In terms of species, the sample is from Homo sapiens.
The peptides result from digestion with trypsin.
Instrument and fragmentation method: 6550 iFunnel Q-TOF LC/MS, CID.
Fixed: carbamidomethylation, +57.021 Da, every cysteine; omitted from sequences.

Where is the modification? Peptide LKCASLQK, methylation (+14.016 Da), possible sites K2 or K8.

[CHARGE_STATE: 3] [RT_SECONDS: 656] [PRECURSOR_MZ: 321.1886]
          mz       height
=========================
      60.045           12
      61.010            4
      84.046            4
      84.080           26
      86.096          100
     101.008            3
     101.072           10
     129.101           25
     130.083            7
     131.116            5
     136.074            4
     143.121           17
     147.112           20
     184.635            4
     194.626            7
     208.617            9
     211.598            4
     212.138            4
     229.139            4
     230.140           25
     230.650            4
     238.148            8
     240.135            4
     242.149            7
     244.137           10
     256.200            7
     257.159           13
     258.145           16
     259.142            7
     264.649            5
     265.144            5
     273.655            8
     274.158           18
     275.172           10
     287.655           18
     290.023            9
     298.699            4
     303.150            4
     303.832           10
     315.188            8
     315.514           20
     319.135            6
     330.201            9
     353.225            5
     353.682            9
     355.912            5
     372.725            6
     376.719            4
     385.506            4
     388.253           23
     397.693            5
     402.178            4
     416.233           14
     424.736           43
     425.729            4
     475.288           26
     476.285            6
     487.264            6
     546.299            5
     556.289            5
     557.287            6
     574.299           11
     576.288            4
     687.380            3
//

K2 carries the modification: LK(me)CASLQK. K2 accounts for y(1) at 147.112, y(3) at 388.253 and y(4) at 475.288, which K8 cannot do.

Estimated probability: 0.90
Fragment ions:
y(1)	147.11
y(2)	275.17
y(3)	388.25
y(4)	475.29
y(4)++	238.15
y(6)++	353.68
y(7)++	424.74
b(2)	256.20
b(3)	416.23
b(3)++	208.62
b(4)	487.26
b(4)++	244.14
b(5)	574.30
b(5)++	287.66
b(6)	687.38
y(1)-H2O	129.10
y(2)-H2O	257.16
y(2)-NH3	258.15
y(4)-H2O++	229.14
b(5)-H2O	556.29
p-H2O+++	315.19
p-NH3+++	315.51
internal-LQ	242.15
internal-K(me)C	303.15
imm S	60.05
imm K-NH3	84.08
imm L/I	86.10
imm Q	101.07